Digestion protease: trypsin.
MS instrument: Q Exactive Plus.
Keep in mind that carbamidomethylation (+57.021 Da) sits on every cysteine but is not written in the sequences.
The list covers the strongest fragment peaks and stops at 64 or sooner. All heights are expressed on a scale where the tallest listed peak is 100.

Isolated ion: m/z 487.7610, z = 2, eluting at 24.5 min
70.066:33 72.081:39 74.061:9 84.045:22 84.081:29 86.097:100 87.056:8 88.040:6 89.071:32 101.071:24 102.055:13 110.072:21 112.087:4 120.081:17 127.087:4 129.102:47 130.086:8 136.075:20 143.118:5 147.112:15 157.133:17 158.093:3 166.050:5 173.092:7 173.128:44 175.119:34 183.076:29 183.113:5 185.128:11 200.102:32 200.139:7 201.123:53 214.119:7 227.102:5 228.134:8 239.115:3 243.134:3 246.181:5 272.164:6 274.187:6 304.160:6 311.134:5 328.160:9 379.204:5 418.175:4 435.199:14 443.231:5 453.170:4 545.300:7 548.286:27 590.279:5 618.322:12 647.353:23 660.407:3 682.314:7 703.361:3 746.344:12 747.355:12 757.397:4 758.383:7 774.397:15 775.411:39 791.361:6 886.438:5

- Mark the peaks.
  147.11: y1
246.18: y2
590.28: y6
703.36: y7
774.40: y8
201.12: b2
129.10: y1-H2O
130.09: y1-NH3
183.11: b2-H2O
74.06: a1
173.13: a2
72.08: imm. V
84.08: imm. K-NH3
86.10: imm. L/I
88.04: imm. D

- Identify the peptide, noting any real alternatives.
  TVAIDGGDVK, fairly high
Probable second peptide in the scan: AQQVLMER (2+, m/z 487.76): y1 175.12, b2 200.10, y2 304.16, b3 328.16, y3 435.20, y4 548.29, y5 647.35, y6 775.41